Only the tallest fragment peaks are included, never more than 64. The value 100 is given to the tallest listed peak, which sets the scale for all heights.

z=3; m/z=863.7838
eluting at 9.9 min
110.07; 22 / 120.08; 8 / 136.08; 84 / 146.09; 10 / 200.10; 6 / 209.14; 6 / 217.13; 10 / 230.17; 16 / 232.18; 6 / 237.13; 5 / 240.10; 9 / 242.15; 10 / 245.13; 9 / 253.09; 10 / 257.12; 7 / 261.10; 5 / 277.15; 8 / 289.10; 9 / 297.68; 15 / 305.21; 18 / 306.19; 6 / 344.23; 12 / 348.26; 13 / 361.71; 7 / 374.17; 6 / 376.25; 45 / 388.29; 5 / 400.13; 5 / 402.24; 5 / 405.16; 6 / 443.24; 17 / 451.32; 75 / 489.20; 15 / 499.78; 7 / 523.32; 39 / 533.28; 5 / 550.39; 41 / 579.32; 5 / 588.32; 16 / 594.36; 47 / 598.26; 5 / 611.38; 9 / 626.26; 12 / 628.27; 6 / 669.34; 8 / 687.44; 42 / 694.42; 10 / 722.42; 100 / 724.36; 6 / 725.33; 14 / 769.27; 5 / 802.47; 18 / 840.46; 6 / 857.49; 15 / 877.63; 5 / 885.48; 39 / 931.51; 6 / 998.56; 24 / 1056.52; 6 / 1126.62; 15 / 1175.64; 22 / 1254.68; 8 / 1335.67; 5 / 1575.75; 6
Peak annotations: 451.32 -> y1; 550.39 -> y2; 687.44 -> y3; 344.23 -> y3^2+; 802.47 -> y4; 931.51 -> y5; 1175.64 -> y7; 588.32 -> y7^2+; 1335.67 -> y8; 376.25 -> b1; 523.32 -> b2; 594.36 -> b3; 722.42 -> b4; 885.48 -> b5; 998.56 -> b6; 1126.62 -> b7; 1254.68 -> b8; 579.32 -> y7-H2O^2+; 348.26 -> a1; 694.42 -> a4; 857.49 -> a5; 200.10 -> int(AQ); 209.14 -> int(HV-CO); 217.13 -> int(PF-CO); 237.13 -> int(HV); 242.15 -> int(LQ); 245.13 -> int(PF); 253.09 -> int(DH); 257.12 -> int(QQ); 261.10 -> int(QC[Carbamidomethyl]-CO); 277.15 -> int(YL); 289.10 -> int(QC[Carbamidomethyl]); 374.17 -> int(PFE); 405.16 -> int(C[Carbamidomethyl]PF); 489.20 -> int(PFED); 626.26 -> int(PFEDH); 725.33 -> int(PFEDHV); 110.07 -> immonium H; 120.08 -> immonium F; 136.08 -> immonium Y; 305.21 -> intact tag
Ranking: {"[TMTpro]-AFAQYLQQC[Carbamidomethyl]PFEDHVK[TMTpro]": 0.99}
PTMs: a TMTpro tag on the N-terminus, carbamidomethylation on C9 and a TMTpro tag on K16; Chemical formula: C106[13C]14H179N25[15N]4O32S; Precursor mass error: -1.8 ppm; Intensity explained: 83%; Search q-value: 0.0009; Cleavage: one end was not made by the enzyme

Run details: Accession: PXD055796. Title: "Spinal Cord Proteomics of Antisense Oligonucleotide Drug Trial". The material is from Homo sapiens. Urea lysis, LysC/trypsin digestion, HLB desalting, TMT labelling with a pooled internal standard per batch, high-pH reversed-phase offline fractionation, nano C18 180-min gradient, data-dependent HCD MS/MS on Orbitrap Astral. Sample details: run type: fraction series; material: spinal cord tissue; extract: high-pH reversed-phase peptide fraction; fraction: 05. Enzymatic digestion was performed using trypsin. Instrument: Orbitrap Astral (fragmentation by HCD).